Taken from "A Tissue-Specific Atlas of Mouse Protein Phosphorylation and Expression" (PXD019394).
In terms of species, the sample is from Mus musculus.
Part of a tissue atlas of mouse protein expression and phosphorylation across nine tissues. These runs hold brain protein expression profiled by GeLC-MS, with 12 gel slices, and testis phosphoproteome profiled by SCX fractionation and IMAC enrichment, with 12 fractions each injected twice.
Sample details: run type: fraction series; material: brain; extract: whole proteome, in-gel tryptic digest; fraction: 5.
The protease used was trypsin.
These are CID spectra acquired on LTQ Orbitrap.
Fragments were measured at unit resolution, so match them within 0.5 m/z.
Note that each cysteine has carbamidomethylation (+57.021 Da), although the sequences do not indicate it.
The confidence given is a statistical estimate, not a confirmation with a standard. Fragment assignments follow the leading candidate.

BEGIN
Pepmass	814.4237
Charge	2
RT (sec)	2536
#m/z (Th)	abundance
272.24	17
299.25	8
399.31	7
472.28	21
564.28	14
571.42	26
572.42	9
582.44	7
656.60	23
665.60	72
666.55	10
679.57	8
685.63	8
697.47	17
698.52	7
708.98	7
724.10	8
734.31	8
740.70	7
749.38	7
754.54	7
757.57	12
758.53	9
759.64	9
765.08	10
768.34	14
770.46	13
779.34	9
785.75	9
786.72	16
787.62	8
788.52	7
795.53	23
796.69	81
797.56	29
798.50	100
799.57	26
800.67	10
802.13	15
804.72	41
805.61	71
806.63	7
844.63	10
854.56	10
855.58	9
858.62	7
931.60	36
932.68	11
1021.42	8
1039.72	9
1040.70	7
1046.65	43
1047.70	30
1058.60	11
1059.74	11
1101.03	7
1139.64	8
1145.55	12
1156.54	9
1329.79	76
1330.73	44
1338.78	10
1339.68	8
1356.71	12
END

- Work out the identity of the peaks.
  272.24: y2, 472.28: y4, 571.42: y5, 757.57: y7, 844.63: y8, 931.60: y9, 1046.65: y10, 1145.55: y11, 1329.79: y13, 665.60: y13^2, 708.98: y14^2, 299.25: b4, 582.44: b7, 697.47: b8, 1156.54: b13, 1356.71: b15, 656.60: y13-H2O^2, 564.28: b7-H2O, 1338.78: b15-H2O, 805.61: precursor-H2O^2, 572.42: y5+i, 698.52: b8+i, 932.68: y9+i, 1047.70: y10+i, 1330.73: y13+i, 1339.68: b15-H2O+i

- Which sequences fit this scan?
  GPGSPSVDSSSVVTVPR [0.99]

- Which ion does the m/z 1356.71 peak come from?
  The peak at m/z 1356.71 is the ion b15, which here means the first 15 residues (GPGSPSVDSSSVVTV), charge 1+.

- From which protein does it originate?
  FHF complex subunit HOOK-interacting protein 1B (Fhip1b, Q3U2I3), residues 479 to 495.